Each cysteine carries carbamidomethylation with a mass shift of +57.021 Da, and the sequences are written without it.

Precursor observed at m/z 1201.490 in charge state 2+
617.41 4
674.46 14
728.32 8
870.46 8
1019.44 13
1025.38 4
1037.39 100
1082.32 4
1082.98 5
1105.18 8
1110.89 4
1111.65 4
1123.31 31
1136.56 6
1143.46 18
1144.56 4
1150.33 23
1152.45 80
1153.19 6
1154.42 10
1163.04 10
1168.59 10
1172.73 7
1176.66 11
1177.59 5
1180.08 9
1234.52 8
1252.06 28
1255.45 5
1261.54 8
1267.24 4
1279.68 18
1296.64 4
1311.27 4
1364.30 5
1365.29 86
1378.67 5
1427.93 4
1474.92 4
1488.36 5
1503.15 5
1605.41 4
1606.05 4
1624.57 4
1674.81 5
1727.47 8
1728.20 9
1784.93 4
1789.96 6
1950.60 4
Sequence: (ac)-AEEQDLS(ph)EVELS(ph)PVGSEEPR
Confidence: 90%
Modifications: acetylation on the N-terminus, phosphorylation on S7 and phosphorylation on S12 | Monoisotopic mass: 2400.9611 Da | Bond coverage: 8 of 19 | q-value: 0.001 | Measured neutral mass: 2400.965 Da | Order not fixed by the main ion series: A1-L6, S7-E8, P13-V14, S16-R20
Fragment annotation: y5 617.41 | y6 674.46 | b6 728.32 | y8 870.46 | y9-H2O 1019.44 | b9-H3PO4 1025.38 | y9 1037.39 | b9-H2O 1105.18 | b9 1123.31 | y10 1150.33 | precursor-H3PO4^2 1152.45 | b10-H3PO4 1154.42 | b10-H2O 1234.52 | y11-H2O 1261.54 | y11 1279.68 | b11 1365.29 | y12 1378.67

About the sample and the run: Sample origin: Mus musculus. Sample details: material: secondary neurospheres (neural stem cells). Peptides were produced with trypsin as the protease. Tandem mass spectra were obtained on LTQ Orbitrap. Fragment tolerance: 0.5 m/z.